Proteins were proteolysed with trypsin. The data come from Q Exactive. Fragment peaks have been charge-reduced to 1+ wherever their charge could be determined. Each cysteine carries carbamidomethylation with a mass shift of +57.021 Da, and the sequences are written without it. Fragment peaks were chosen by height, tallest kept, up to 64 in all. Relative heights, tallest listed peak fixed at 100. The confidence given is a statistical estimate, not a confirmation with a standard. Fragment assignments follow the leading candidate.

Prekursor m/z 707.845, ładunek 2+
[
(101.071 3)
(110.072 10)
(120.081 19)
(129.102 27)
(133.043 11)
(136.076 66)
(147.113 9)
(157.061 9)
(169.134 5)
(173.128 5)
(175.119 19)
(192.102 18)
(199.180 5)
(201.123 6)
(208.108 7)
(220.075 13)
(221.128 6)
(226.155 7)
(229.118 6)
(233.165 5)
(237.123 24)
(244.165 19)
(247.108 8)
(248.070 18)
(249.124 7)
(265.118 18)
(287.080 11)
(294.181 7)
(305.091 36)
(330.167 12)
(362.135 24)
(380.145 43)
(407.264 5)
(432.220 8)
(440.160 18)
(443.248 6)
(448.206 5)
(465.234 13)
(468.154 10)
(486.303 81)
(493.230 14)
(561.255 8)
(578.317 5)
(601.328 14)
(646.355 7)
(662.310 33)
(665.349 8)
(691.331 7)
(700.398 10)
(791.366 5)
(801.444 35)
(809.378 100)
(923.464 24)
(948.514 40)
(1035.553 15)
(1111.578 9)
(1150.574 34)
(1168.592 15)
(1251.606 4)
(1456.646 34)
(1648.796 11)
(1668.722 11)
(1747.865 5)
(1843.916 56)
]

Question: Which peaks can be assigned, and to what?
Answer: y1 175.119, y3 432.220, y5 662.310, y6 809.378, y8 1035.553, y9 1150.574, b2 265.118, b3 380.145, b4 493.230, y6-H2O 791.366, b2-H2O 247.108, b3-H2O 362.135, a2 237.123, a4 465.234, int TDL 330.167, int TDLL 443.248, immonium Q 101.071, immonium F 120.081, immonium Y 136.076

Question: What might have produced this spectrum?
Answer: YTDLLFTEQER
Probability correct: 0.99